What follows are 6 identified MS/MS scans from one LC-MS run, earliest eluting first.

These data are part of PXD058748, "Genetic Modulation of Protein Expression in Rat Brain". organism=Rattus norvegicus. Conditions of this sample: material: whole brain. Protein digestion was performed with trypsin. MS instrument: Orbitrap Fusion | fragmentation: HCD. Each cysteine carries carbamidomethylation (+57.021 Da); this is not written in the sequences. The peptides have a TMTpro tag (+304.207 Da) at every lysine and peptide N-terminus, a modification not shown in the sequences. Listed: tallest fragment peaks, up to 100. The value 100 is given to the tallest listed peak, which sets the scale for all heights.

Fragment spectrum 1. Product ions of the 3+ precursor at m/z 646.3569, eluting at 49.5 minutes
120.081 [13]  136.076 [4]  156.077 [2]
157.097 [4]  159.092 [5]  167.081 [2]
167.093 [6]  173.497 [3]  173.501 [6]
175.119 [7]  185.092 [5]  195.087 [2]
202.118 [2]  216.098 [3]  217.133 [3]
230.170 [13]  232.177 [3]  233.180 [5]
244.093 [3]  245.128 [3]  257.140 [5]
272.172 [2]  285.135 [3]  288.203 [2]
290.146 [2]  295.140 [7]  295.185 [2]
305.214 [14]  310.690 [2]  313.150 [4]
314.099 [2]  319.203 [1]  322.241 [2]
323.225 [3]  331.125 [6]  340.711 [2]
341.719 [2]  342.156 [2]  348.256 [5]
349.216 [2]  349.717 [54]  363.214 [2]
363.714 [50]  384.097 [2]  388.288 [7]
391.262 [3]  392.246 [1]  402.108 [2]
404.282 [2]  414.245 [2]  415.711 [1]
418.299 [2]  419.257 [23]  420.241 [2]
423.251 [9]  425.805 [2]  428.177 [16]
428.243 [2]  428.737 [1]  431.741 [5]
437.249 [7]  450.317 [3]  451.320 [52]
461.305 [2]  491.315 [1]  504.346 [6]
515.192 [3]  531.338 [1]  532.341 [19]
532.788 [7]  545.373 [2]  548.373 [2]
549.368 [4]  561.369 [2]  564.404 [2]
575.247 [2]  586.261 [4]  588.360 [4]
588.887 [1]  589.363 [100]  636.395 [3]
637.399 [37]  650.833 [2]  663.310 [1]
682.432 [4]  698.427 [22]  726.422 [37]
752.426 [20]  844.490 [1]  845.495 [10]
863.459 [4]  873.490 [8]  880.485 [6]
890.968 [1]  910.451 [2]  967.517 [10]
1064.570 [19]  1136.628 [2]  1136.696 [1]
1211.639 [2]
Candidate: NLGHFPSQDWK
How sure: very strong
Modifications: only the fixed ones
Bonds covered: 10 of 10
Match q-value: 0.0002
Measured neutral mass: 1936.049 Da
Interpreted peaks: 589.363 = b3, 451.320 = y1, 363.714 = b4^2+, 726.422 = b4, 637.399 = y2, 419.257 = b1, 698.427 = a4, 752.426 = y3, 532.341 = b2, 1064.570 = y6, 428.177 = int(PSQD), 305.214 = whole tag, 120.081 = immonium F, 967.517 = y5, 845.495 = a5, 873.490 = b5, 532.788 = y6^2+, 437.249 = b5^2+, 295.140 = int(PSQ-H2O), 331.125 = int(SQD), 167.093 = int(GH-CO), 504.346 = a2, 880.485 = y4, 159.092 = immonium W, 431.741 = y4-H2O^2+, 185.092 = int(PS), 257.140 = int(HF-CO), 157.097 = int(PS-CO), 313.150 = int(PSQ), 863.459 = y4-NH3, 216.098 = int(SQ), 217.133 = int(FP-CO), 285.135 = int(HF), 244.093 = int(QD), 245.128 = int(FP), 391.262 = a1, 428.243 = b5-H2O^2+, 561.369 = a3, 650.833 = b9^2+, 195.087 = int(GH), 167.081 = int(PS-H2O), 342.156 = int(GHF), 310.690 = y2-NH3^2+, 1211.639 = y7, 319.203 = y2^2+, 428.737 = b5-NH3^2+

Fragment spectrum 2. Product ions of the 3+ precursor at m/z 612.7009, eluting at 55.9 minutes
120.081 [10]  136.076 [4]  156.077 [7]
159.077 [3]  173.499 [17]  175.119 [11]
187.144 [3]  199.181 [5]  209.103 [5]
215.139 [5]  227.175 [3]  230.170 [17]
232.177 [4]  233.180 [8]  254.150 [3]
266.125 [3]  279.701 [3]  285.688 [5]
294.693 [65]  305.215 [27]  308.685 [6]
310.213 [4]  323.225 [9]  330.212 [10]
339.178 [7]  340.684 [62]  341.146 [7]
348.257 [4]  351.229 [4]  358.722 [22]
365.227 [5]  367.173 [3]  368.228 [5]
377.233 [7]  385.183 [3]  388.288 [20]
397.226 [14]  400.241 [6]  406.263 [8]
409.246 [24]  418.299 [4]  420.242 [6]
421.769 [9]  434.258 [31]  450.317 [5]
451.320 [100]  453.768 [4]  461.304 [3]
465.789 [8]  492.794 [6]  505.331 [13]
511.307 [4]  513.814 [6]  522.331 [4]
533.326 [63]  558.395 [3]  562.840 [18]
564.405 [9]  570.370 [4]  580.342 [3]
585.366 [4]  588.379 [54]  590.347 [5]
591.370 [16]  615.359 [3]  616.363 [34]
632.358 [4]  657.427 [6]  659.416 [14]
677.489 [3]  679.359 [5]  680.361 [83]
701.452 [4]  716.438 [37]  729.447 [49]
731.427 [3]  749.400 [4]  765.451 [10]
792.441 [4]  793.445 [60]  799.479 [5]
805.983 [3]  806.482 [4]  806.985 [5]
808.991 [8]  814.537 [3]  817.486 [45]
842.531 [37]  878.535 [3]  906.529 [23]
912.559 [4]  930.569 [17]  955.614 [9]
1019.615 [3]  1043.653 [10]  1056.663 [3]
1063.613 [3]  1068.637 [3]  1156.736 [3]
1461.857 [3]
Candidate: EVM[Oxidation]ILITGAHK
How sure: very strong
Modifications: oxidation on M3
Bonds covered: 10 of 10
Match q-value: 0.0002
Measured neutral mass: 1835.081 Da
Interpreted peaks: 451.320 = y1, 680.361 = b3, 294.693 = y2^2+, 533.326 = b2, 793.445 = b4, 588.379 = y2, 729.447 = b4-CH4SO, 817.486 = y5, 842.531 = b5-CH4SO, 716.438 = y4, 616.363 = b3-CH4SO, 434.258 = b1, 305.215 = whole tag, 409.246 = y5^2+, 906.529 = b5, 358.722 = y4^2+, 930.569 = y6, 591.370 = parent-CH4SO^3+, 659.416 = y3, 505.331 = a2, 1043.653 = y7, 765.451 = a4, 330.212 = y3^2+, 955.614 = b6-CH4SO, 465.789 = y6^2+, 406.263 = a1, 513.814 = y7-NH3^2+, 400.241 = y5-H2O^2+, 799.479 = y5-H2O, 199.181 = int(IL-CO), 215.139 = int(IT), 209.103 = int(AH), 522.331 = y7^2+, 912.559 = y6-H2O, 570.370 = y2-H2O, 187.144 = int(IT-CO), 159.077 = int(TG), 266.125 = int(GAH), 1156.736 = y8, 227.175 = int(IL), 1056.663 = b7-CH4SO, 1019.615 = b6, 367.173 = int(TGAH), 878.535 = a5

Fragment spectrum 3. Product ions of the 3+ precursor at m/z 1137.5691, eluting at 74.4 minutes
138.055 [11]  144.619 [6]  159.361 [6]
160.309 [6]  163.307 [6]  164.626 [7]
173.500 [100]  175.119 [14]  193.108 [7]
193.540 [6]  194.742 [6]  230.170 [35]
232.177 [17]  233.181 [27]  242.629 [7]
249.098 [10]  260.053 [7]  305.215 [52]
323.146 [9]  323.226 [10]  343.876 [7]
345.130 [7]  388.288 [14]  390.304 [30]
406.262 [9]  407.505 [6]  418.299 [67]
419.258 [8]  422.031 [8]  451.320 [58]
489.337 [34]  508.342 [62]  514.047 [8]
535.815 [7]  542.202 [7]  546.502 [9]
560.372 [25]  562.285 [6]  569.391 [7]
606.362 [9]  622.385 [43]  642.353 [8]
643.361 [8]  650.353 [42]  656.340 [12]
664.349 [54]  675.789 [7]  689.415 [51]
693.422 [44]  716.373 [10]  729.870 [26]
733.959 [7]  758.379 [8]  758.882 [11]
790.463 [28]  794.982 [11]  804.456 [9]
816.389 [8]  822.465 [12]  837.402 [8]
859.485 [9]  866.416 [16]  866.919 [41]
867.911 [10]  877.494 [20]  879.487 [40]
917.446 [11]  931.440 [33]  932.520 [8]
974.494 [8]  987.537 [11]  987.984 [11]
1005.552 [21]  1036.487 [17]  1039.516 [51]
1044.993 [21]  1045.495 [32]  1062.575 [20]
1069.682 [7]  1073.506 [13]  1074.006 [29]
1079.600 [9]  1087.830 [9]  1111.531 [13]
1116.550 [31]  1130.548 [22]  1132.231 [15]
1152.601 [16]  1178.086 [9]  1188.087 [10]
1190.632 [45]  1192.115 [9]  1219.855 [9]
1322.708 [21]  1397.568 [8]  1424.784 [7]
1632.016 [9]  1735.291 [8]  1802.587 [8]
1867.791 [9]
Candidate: LAAETSQGQHMGTDELDGLLCGEANGK
How sure: very strong
Modifications: only the fixed ones
Bonds covered: 23 of 26
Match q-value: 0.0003
Measured neutral mass: 3409.685 Da
Interpreted peaks: 418.299 = b1, 508.342 = y2, 451.320 = y1, 664.349 = b10^2+, 305.215 = whole tag, 689.415 = b4, 1039.516 = y7, 1190.632 = b9, 693.422 = y4, 622.385 = y3, 879.487 = y6, 489.337 = b2, 1045.495 = b17^2+ 13C, 390.304 = a1, 1074.006 = b18^2+ 13C, 790.463 = b5, 729.870 = b11^2+, 560.372 = b3, 1044.993 = b17^2+, 1322.708 = y10, 1005.552 = b7, 1062.575 = b8, 877.494 = b6, 1036.487 = b17-NH3^2+, 866.416 = b14^2+, 1152.601 = y8, 1073.506 = b18^2+, 822.465 = y5, 987.537 = b7-H2O, 758.882 = b12^2+ 13C, 323.146 = int(GQH), 859.485 = b6-H2O, 804.456 = y5-H2O, 1178.086 = b20-NH3^2+, 758.379 = b12^2+

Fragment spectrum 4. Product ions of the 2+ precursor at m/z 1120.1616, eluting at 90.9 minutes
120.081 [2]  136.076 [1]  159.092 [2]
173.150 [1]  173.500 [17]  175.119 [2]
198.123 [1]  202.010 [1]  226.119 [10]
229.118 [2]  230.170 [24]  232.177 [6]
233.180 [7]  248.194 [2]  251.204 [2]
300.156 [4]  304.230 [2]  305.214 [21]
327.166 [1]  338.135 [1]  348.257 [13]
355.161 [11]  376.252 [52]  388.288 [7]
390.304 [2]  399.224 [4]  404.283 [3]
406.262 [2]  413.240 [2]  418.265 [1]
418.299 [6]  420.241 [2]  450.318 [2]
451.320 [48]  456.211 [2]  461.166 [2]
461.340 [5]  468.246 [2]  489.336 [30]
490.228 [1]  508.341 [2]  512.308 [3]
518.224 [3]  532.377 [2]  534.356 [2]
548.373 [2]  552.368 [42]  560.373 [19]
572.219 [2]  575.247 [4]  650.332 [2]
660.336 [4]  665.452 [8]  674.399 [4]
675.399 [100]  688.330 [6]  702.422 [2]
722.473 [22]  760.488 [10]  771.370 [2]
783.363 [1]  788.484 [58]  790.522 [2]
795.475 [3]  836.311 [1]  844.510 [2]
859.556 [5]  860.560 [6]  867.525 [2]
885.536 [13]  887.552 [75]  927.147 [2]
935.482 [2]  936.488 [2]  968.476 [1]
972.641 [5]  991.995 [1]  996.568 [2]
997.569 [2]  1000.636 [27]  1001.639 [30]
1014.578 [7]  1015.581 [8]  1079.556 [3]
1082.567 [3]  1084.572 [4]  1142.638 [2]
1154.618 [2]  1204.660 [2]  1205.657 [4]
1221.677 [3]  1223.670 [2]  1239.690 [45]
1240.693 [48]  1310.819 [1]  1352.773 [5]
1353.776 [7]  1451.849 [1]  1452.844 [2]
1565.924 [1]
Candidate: ALADIVIPQEYGITK
How sure: very strong
Modifications: only the fixed ones
Bonds covered: 14 of 14
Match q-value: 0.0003
Measured neutral mass: 2238.309 Da
Interpreted peaks: 675.399 = b4, 887.552 = b6, 788.484 = b5, 376.252 = b1, 1240.693 = y8 13C, 451.320 = y1, 1239.690 = y8, 552.368 = y2, 489.336 = b2, 1001.639 = b7 13C, 1000.636 = b7, 722.473 = y4, 305.214 = whole tag, 560.373 = b3, 885.536 = y5, 348.257 = a1, 355.161 = int(PQE), 226.119 = int(PQ), 760.488 = a5, 1015.581 = y6 13C, 665.452 = y3, 1353.776 = y9 13C, 1014.578 = y6, 688.330 = int(PQEYGI), 859.556 = a6, 972.641 = a7, 461.340 = a2, 1352.773 = y9, 575.247 = int(PQEYG), 399.224 = int(ADIV), 300.156 = int(LAD), 518.224 = int(PQEY), 1221.677 = y8-H2O, 229.118 = int(DI), 1142.638 = y7, 534.356 = y2-H2O, 413.240 = int(LADI), 996.568 = y6-H2O, 468.246 = int(IPQE), 532.377 = a3, 867.525 = y5-H2O, 198.123 = int(PQ-CO), 136.076 = immonium Y, 1451.849 = y10

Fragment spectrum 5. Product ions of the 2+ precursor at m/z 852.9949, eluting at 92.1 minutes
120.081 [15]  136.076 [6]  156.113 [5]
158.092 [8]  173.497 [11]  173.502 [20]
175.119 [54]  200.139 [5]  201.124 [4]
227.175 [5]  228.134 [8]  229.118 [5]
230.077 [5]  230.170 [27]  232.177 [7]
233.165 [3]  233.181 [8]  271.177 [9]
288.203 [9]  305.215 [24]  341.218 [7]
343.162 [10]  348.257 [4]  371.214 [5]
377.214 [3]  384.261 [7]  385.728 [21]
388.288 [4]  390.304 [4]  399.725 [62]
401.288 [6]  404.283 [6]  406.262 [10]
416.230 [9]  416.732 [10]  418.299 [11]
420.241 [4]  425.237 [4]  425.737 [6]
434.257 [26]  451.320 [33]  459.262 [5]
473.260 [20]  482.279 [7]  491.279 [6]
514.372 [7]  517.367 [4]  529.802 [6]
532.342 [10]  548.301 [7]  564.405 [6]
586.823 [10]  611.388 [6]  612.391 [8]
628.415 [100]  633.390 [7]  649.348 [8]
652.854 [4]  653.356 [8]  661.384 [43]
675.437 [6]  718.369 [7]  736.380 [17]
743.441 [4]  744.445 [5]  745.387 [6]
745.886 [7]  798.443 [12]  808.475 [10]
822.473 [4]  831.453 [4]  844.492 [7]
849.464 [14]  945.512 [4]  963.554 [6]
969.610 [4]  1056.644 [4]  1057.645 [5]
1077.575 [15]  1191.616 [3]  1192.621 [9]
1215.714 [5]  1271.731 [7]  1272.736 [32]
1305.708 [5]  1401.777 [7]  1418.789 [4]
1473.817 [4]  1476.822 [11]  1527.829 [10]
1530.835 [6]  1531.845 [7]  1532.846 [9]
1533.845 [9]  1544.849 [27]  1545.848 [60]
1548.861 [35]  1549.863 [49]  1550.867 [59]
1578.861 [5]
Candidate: EGGTSILDNLLLR
How sure: very strong
Modifications: only the fixed ones
Bonds covered: 12 of 12
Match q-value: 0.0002
Measured neutral mass: 1703.975 Da
Interpreted peaks: 628.415 = y5, 175.119 = y1, 434.257 = b1, 305.215 = whole tag, 736.380 = b5, 1077.575 = b8, 849.464 = b6, 406.262 = a1, 343.162 = int(LDN), 288.203 = y2, 271.177 = y2-NH3, 158.092 = y1-NH3, 649.348 = b4, 341.218 = int(NLL), 1271.731 = y12, 718.369 = b5-H2O, 514.372 = y4, 384.261 = y3-NH3, 548.301 = b3, 611.388 = y5-NH3, 401.288 = y3, 491.279 = b2, 1057.645 = y9 13C, 1056.644 = y9, 831.453 = b6-H2O, 969.610 = y8, 743.441 = y6, 1191.616 = b9

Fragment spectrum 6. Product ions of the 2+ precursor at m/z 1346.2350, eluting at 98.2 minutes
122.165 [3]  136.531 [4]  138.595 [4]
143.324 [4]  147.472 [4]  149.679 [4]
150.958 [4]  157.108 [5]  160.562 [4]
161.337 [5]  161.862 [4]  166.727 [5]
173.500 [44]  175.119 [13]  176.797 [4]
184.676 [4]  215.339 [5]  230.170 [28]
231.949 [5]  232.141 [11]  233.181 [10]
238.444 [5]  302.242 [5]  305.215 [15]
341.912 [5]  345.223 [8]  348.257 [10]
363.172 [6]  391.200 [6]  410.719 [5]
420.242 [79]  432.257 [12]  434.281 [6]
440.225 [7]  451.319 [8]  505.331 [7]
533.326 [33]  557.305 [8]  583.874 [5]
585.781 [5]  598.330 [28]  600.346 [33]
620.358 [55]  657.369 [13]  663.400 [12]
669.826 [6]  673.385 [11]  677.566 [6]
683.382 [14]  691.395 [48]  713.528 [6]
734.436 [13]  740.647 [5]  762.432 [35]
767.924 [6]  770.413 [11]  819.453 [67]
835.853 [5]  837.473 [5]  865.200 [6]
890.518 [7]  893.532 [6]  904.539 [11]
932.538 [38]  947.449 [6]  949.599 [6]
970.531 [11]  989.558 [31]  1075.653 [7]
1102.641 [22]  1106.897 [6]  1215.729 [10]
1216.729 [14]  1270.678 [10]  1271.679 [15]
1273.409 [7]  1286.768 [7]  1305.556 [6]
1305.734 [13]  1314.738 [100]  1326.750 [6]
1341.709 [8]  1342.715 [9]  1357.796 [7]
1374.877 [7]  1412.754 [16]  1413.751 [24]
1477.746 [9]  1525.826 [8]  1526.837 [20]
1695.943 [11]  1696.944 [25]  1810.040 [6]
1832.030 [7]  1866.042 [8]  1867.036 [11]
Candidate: DLSAAGIGLLAAATQSLSM[Oxidation]PASLGR
How sure: very strong
Modifications: oxidation on M19
Bonds covered: 17 of 24
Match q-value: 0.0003
Measured neutral mass: 2690.455 Da
Interpreted peaks: 420.242 = b1, 819.453 = b6, 620.358 = b3, 691.395 = b4, 932.538 = b7, 762.432 = b5, 533.326 = b2, 600.346 = y6, 989.558 = b8, 1413.751 = y15-CH4SO 13C, 1102.641 = b9, 1412.754 = y15-CH4SO, 305.215 = whole tag, 1271.679 = y13-CH4SO 13C, 683.382 = y7-CH4SO, 1216.729 = b10 13C, 734.436 = a5, 175.119 = y1, 432.257 = y4, 663.400 = a4, 1867.036 = y20-CH4SO 13C, 904.539 = a7, 970.531 = y10-CH4SO, 1695.943 = y18-CH4SO, 770.413 = y8-CH4SO, 673.385 = b4-H2O, 232.141 = y2, 1270.678 = y13-CH4SO, 1215.729 = b10, 1342.715 = y14-CH4SO 13C, 1866.042 = y20-CH4SO, 1525.826 = y16-CH4SO, 1341.709 = y14-CH4SO, 345.223 = y3, 1286.768 = b11, 1357.796 = b12, 505.331 = a2, 157.108 = y1-H2O